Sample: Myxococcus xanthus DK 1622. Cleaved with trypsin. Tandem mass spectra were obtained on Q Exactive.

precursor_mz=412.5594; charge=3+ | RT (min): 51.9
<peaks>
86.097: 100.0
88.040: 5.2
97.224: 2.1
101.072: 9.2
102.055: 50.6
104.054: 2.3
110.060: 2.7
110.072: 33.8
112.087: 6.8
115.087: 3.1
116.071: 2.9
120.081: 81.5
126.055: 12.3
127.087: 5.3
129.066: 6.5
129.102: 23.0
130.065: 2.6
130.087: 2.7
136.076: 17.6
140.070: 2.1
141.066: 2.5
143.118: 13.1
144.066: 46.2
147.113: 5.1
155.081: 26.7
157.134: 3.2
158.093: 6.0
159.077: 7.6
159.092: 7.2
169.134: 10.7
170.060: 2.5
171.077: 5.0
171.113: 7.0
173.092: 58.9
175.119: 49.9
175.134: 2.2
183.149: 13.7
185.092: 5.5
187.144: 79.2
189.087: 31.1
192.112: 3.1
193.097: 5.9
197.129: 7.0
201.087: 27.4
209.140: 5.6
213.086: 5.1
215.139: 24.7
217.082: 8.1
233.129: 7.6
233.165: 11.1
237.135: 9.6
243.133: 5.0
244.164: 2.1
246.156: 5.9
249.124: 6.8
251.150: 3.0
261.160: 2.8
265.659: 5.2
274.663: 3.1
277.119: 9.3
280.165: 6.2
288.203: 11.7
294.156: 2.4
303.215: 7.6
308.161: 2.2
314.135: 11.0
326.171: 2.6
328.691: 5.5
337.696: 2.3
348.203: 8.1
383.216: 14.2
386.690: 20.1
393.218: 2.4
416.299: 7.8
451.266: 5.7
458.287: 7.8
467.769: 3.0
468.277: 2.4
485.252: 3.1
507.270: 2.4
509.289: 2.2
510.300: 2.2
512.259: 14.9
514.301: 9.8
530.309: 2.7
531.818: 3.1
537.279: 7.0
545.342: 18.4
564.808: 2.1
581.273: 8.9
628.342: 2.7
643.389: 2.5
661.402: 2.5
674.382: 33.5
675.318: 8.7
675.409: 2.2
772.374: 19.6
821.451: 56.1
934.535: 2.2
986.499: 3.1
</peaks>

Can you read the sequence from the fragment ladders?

The neutral mass of the precursor (m/z 412.5594, 3+) is 1234.656 Da.

We read the y series from the C-terminus, starting from water plus a proton (19.018):
y1 175.119: +156.101 = R
y2 303.215: +128.096 = K
y3 416.299: +113.084 = L/I
y4 545.342: +129.043 = E
y5 674.382: +129.040 = E
y6 821.451: +147.069 = F
y7 934.535: +113.084 = L/I
Whole peptide (MH+) minus the last y ion: 301.13 = an unresolved gap

The steps fix [301.13 Da]LFEELKR, where a mass stands for residues that they leave open. Any L could be I.

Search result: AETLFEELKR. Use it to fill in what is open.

301.13 = AET (calculated 301.127)
Total: 1234.656 Da calculated, 1234.656 Da from the precursor.

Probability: 99%
Identified fragments: 175.119 (y1), 303.215 (y2), 416.299 (y3), 545.342 (y4), 674.382 (y5), 337.696 (y5(2+)), 821.451 (y6), 934.535 (y7), 467.769 (y7(2+)), 201.087 (b2), 158.093 (y1-NH3), 328.691 (y5-H2O(2+)), 509.289 (y8-H2O(2+)), 173.092 (a2), 86.097 (imm L/I), 102.055 (imm E), 112.087 (imm R-NH3), 120.081 (imm F)